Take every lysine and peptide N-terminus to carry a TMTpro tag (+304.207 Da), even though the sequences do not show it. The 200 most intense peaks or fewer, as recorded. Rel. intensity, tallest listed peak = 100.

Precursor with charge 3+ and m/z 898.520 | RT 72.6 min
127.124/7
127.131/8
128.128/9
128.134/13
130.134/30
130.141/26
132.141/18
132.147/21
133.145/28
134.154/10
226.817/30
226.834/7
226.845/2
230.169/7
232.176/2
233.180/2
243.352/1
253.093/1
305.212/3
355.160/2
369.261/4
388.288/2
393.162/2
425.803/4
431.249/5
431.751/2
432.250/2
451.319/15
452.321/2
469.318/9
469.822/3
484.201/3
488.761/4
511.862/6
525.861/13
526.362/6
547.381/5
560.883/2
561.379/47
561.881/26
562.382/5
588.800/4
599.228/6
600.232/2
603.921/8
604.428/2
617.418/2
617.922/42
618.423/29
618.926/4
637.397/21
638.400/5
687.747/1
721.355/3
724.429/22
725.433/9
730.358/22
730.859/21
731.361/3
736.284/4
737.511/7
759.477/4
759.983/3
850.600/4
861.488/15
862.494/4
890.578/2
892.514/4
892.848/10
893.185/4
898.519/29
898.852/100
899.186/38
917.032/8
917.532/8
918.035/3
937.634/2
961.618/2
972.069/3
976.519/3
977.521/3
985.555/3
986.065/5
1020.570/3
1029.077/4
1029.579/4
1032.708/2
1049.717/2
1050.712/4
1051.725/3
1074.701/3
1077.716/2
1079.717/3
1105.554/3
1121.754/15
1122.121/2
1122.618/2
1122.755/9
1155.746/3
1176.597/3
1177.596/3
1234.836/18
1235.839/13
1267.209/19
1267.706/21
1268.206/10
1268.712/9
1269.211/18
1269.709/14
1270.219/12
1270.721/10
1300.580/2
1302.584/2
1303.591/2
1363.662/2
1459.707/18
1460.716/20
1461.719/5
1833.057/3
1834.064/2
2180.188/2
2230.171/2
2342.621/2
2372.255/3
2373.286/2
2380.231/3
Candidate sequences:
#1 KISLALPGEAEDHSWK (prob. 99%)
PTMs: only the fixed ones
Molecular formula: C104[13C]21H200N24[15N]6O34
Bonds covered: 13 of 15
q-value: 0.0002
Organism: Bdellovibrio bacteriovorus
Neutral mass: 2692.538 Da
Matched peaks: 127.124 (reporter), 127.131 (reporter), 128.128 (reporter), 128.134 (reporter), 130.134 (reporter), 130.141 (reporter), 132.141 (reporter), 132.147 (reporter), 133.145 (reporter), 134.154 (reporter), 253.093 (int(DH)), 305.212 (cleaved tag), 355.160 (int(PGEA)), 369.261 (b1²⁺), 425.803 (b2²⁺), 431.249 (y4²⁺), 431.751 (y4²⁺+i), 432.250 (y4²⁺+2i), 451.319 (y1), 452.321 (y1+i), 469.318 (b3²⁺), 469.822 (b3²⁺+i), 484.201 (int(PGEAE)), 488.761 (y5²⁺), 525.861 (b4²⁺), 526.362 (b4²⁺+i), 561.379 (b5²⁺), 561.881 (b5²⁺+i), 562.382 (b5²⁺+2i), 588.800 (y7²⁺), 599.228 (int(PGEAED)), 600.232 (int(PGEAED)+i), 617.922 (b6²⁺), 618.423 (b6²⁺+i), 618.926 (b6²⁺+2i), 637.397 (y2), 638.400 (y2+i), 721.355 (y10-H2O²⁺), 724.429 (y3), 725.433 (y3+i), 730.358 (y10²⁺), 730.859 (y10²⁺+i), 731.361 (y10²⁺+2i), 737.511 (b1), 759.477 (b9²⁺), 759.983 (b9²⁺+i), 850.600 (b2), 861.488 (y4), 862.494 (y4+i), 892.514 (precursor-H2O³⁺), 892.848 (precursor-NH3³⁺), 893.185 (precursor-NH3³⁺+i), 898.519 (precursor³⁺), 917.032 (b12²⁺), 917.532 (b12²⁺+i), 918.035 (b12²⁺+2i), 937.634 (b3), 976.519 (y5), 977.521 (y5+i), 985.555 (b13²⁺), 986.065 (b13²⁺+i), 1020.570 (b14-NH3²⁺), 1029.077 (b14²⁺), 1029.579 (b14²⁺+i), 1032.708 (b4-H2O), 1050.712 (b4), 1105.554 (y6), 1121.754 (b5), 1122.121 (b15²⁺), 1122.618 (b15²⁺+i), 1122.755 (b5+i), 1176.597 (y7), 1177.596 (y7+i), 1234.836 (b6), 1235.839 (b6+i), 1459.707 (y10), 1460.716 (y10+i), 1461.719 (y10+2i), 1833.057 (b12), 1834.064 (b12+i)

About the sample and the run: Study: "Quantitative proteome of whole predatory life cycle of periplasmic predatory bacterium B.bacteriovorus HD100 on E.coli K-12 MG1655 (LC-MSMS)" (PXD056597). The sample comes from Bdellovibrio bacteriovorus HD100. Conditions of this sample: strain: HD100 and K-12 MG1655; material: cell pellet; genotype: wild type; medium: Ca/HEPES buffer. Digestion enzyme: trypsin. The instrument in this experiment was Orbitrap Fusion Lumos.